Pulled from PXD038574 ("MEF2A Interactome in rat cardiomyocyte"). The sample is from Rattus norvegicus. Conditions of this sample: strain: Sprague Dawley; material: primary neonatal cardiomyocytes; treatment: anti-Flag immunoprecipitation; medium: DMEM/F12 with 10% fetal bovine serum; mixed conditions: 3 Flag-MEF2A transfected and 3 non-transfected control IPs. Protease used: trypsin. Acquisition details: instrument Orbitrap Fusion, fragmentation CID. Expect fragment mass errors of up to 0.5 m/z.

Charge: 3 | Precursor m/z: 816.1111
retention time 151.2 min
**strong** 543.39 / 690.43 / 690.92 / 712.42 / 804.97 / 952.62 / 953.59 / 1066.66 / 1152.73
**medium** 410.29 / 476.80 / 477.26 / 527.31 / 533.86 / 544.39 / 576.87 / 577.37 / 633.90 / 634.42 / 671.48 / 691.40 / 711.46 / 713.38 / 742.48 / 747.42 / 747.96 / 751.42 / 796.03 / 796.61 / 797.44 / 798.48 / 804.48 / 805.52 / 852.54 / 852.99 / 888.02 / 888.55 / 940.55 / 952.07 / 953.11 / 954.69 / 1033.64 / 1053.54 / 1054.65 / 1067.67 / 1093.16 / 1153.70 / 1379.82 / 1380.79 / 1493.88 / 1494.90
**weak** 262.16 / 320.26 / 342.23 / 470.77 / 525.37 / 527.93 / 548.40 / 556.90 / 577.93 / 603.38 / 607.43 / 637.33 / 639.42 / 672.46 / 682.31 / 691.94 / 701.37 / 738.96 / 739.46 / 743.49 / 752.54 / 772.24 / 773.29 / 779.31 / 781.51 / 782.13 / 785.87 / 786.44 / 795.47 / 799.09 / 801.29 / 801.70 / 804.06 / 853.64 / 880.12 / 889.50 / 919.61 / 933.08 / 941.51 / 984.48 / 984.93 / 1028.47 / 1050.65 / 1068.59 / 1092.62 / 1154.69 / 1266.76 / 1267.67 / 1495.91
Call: (itraq8)-TYEELLVNLNPIAQ(deam)PLASR, probability 0.30
Ions assigned: b14++ 952.62, y5 543.39, b9++ 690.43, b7 1152.73, b7 M+1 1153.70, b13++ 888.02, b10 1493.88, b6 1053.54, y5 M+1 544.39, b10 M+1 1494.90, b9 1379.82, b12++ 852.54, b11++ 796.03, b5 940.55, b10++ 747.42, b17++ 1093.16, b6 M+1 1054.65, y9++ 477.26, b9 M+1 1380.79, y7 743.49, b8 1266.76, y15-H2O++ 801.70, b5 M+1 941.51, y10-NH3 1050.65, y2 262.16, b8 M+1 1267.67